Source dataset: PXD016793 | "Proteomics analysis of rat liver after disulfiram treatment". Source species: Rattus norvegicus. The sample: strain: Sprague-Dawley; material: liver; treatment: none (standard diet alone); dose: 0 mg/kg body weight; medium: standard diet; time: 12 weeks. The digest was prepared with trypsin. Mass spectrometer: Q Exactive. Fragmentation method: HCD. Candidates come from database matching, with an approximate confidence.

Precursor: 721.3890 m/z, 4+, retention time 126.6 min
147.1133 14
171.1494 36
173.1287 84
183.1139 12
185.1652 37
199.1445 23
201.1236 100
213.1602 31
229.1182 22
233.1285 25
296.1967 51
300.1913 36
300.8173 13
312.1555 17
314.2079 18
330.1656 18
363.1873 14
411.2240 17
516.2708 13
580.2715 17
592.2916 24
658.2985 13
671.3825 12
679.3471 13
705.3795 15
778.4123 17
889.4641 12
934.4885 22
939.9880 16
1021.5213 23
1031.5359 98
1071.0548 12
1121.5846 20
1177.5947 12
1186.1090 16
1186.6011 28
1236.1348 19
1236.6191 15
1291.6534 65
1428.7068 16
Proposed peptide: ISIVVETVYTHVLHPYPTQITQSEK
Est. probability: 0.99
Modified residues: none
Theoretical neutral mass: 2881.5226 Da
Mass error: +1.5 ppm
Intensity explained: 85%
Bond coverage: 17 of 24
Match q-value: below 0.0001
Protein: Dolichyl-diphosphooligosaccharide--protein glycosyltransferase subunit 1 (Rpn1, P07153)
Location: 125-149
Measured neutral mass: 2881.527 Da
Stretches of unproven order: I1-S2, H11-V12, P15-Y16, T18-Q19, T21-Q22, S23-E24
Labelled peaks:
147.1133 14 y1
171.1494 36 int(VV-28)
173.1287 84 a2
183.1139 12 b2-18
185.1652 37 int(IV-28)
199.1445 23 int(VV)
201.1236 100 b2
213.1602 31 int(IV)
229.1182 22 int(VE)
233.1285 25 unknown
296.1967 51 b3-18
300.1913 36 int(SIV)
300.8173 13 unknown
312.1555 17 int(VET-18)
314.2079 18 b3
330.1656 18 int(VET)
363.1873 14 y3
411.2240 17 unknown
516.2708 13 y9^2
580.2715 17 unknown
592.2916 24 y5
658.2985 13 unknown
671.3825 12 b12^2
679.3471 13 unknown
705.3795 15 y6
778.4123 17 unknown
889.4641 12 y15^2
934.4885 22 y8
939.9880 16 y16^2
1021.5213 23 y17^2
1031.5359 98 y9
1071.0548 12 y18^2
1121.5846 20 y19^2
1177.5947 12 unknown
1186.1090 16 y20^2
1186.6011 28 y20^2 isotope
1236.1348 19 unknown
1236.6191 15 unknown
1291.6534 65 y11
1428.7068 16 y12